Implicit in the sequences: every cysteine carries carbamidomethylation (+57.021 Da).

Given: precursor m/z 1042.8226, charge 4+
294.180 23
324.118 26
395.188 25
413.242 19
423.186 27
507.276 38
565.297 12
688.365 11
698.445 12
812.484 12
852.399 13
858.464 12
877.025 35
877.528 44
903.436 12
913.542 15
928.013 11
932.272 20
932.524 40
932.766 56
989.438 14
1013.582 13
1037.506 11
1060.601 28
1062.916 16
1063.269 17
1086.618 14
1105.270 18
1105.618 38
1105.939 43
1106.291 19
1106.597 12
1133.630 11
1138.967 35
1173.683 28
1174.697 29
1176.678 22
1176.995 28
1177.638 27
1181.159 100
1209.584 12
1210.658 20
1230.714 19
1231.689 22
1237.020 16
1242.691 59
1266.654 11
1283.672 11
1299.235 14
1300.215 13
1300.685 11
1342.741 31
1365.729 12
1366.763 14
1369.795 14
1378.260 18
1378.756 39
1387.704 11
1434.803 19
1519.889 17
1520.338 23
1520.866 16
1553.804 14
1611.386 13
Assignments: 507.276: y5, 852.399: y8 +TED, 989.438: y9 +H, 1553.804: y15, 1181.159: y22++, 1230.714: y23++ +V, 1299.235: y24++ +H, 1342.741: y25++ +S, 1378.260: y26++ +A, 1434.803: y27++ +L, 1013.582: y29+++ +GI, 1105.270: y32+++ +GAF, 1138.967: y33+++ +T, 1176.678: y34+++ +L, 1242.691: y36+++ +PT, 1300.685: b13, 1060.601: b31+++, 1106.291: b32+++ +H, 1283.672: b13-NH3, 413.242: int PTLT, 1378.756: y26++ iso1
Likeliest peptide: Q[Deamidated]VDVPTLTGAFGILASHVPTLQVLRPGLVVVHTEDGTTTK (45%) or QVDVPTLTGAFGILASHVPTLQVLRPGLVVVHTEDGTTTK at M+1 (25%) or anything else (30%)
The 1 Da shift has two readings: isotope or deamidation.

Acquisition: Derived from Mus musculus. Recorded for this sample: genotype: wild type. Peptides were generated by digestion with trypsin. Acquired on Q Exactive Plus with HCD.